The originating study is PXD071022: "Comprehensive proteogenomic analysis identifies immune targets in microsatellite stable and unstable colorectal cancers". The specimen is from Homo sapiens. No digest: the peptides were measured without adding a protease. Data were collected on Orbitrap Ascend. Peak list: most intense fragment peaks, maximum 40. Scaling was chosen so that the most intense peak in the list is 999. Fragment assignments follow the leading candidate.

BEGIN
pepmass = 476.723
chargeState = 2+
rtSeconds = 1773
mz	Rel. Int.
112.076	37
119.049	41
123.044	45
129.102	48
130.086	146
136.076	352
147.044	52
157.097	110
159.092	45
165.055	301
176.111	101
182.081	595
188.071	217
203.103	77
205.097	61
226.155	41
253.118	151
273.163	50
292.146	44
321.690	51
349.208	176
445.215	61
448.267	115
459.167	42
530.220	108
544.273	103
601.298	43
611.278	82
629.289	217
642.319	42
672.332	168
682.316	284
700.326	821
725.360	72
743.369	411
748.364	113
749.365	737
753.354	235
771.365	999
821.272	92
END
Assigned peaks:
  182.081 y1
  253.118 y2
  530.220 b4
  629.289 b5
  700.326 b6
  771.365 b7
  611.278 b5-18
  682.316 b6-18
  753.354 b7-18
  601.298 a5
  672.332 a6
  743.369 a7
  136.076 imm Y
Peptide matches: {"EERDVAAY": "99%"}
Chemical formula: C40H61N11O16 | Monoisotopic mass: 951.4298 Da | Intensity explained: 60% | Bonds covered: 4 of 7 | Species: Homo sapiens | Measured neutral mass: 951.431 Da